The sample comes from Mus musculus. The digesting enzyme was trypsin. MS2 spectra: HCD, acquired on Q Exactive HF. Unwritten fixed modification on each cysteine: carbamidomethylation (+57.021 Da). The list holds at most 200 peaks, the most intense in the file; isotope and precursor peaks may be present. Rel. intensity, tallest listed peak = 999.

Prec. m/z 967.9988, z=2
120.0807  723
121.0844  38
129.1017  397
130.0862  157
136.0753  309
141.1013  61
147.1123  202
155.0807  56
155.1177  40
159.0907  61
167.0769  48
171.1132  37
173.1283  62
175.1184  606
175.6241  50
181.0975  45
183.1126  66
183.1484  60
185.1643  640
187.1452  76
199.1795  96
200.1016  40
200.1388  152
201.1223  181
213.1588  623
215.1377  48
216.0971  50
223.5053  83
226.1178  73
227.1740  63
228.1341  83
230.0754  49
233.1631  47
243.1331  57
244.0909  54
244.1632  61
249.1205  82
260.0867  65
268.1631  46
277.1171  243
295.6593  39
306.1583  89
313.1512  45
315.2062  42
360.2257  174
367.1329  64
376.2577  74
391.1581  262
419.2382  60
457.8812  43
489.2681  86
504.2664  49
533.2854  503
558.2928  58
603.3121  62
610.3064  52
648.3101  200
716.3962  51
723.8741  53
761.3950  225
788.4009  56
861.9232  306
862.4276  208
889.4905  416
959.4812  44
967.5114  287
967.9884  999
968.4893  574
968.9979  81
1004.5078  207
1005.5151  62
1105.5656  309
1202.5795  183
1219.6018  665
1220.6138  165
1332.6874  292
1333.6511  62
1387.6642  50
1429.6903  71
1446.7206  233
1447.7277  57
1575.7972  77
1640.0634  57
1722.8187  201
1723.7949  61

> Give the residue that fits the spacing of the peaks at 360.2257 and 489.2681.
The gap is 129.0424, which matches glutamate (E), residue mass 129.0426.

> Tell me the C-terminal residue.
Residue: arginine (R).

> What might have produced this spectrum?
LVFENLNTDKLN[Deamidated]NIMR [almost certain, 98%]

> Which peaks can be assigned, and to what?
120.0807: imm F; 1219.6018: y10; 185.1643: a2; 213.1588: b2; 175.1184: y1; 533.2854: y4; 889.4905: y7; 1105.5656: y9; 861.9232: y14++; 1332.6874: y11; 391.1581: int(FEN); 277.1171: int(FE); 1446.7206: y12; 761.3950: y6; 862.4276: y14++ isotope; 1004.5078: y8; 648.3101: y5; 1202.5795: y10-NH3; 360.2257: b3; 1220.6138: y10 isotope; 200.1388: int(NL-CO); 306.1583: y2; 489.2681: b4; 228.1341: int(NL); 249.1205: int(FE-CO); 1429.6903: y12-NH3; 603.3121: b5; 1005.5151: y8 isotope; 419.2382: y3; 1447.7277: y12 isotope; 244.0909: int(EN); 723.8741: y12++; 610.3064: y10++; 716.3962: b6; 216.0971: int(NT); 230.0754: int(N[Deamidated]N); 959.4812: precursor-NH3++; 121.0844: imm F isotope

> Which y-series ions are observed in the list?
y1, y2, y3, y4, y5, y6, y7, y8, y9, y10, y11, y12 and y14.

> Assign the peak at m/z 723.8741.
The peak at m/z 723.8741 comes from y12++, that is, the last 12 residues (NLNTDKLNNIMR), charge 2+.

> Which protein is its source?
Isoform 3 of TSC22 domain family protein 3 (Tsc22d3, Q9Z2S7-3), residues 53 to 68; the same sequence is also encoded elsewhere (other genes: 1).